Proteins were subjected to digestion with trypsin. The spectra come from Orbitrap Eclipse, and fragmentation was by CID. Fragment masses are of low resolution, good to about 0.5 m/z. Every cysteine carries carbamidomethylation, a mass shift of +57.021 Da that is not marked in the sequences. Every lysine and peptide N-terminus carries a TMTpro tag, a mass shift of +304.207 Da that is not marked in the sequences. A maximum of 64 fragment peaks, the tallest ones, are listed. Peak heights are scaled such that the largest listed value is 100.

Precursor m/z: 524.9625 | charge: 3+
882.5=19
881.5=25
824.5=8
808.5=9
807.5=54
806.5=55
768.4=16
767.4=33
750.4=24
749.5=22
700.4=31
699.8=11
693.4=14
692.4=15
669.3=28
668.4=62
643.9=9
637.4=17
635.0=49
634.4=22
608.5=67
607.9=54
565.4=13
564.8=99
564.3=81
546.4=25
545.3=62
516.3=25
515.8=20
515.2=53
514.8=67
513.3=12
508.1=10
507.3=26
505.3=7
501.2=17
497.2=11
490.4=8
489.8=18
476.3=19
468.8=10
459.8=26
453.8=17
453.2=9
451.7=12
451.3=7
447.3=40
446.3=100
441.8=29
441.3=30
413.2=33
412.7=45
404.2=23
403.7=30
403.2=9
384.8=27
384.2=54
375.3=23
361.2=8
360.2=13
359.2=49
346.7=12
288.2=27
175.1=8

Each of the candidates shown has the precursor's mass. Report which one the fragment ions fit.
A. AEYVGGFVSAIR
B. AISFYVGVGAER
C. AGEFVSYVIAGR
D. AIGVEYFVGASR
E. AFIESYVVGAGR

The peptide is AEYVGGFVSAIR (A). b and y ions matched to peaks: 17 for A, 2 for B, 3 for C, 2 for D and 5 for E.

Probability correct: 0.99
Fragment assignments: y1 at 175.1, y2 at 288.2, y3 at 359.2, y4 at 446.3, y5 at 545.3, y6 at 692.4, y6(2+) at 346.7, y7(2+) at 375.3, y8 at 806.5, y8(2+) at 403.7, y9(2+) at 453.8, b2 at 505.3, b3 at 668.4, b4 at 767.4, b5 at 824.5, b6 at 881.5, b6(2+) at 441.3, b7(2+) at 514.8, b8(2+) at 564.3, b9(2+) at 607.9, b11(2+) at 699.8, b10-H2O(2+) at 634.4, y7 or b4-H2O at 749.5, y3 M+1 at 360.2, y4 M+1 at 447.3, y5 M+1 at 546.4, b3 M+1 at 669.3, b4 M+1 at 768.4